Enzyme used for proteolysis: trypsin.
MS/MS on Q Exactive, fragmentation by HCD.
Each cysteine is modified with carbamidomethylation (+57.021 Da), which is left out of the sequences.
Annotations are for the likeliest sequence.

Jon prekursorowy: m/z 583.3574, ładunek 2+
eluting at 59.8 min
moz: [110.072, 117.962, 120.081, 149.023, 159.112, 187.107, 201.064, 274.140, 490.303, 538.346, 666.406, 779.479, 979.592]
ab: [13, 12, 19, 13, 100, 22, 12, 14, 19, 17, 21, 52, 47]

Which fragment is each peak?
a2 = 159.11; y6 = 779.48; y8 = 979.59; b2 = 187.11; y5 = 666.41; y8²⁺ = 490.30; y4 = 538.35; b3 = 274.14; immonium H = 110.07

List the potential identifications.
SVSILQHLLR (confident, 99%)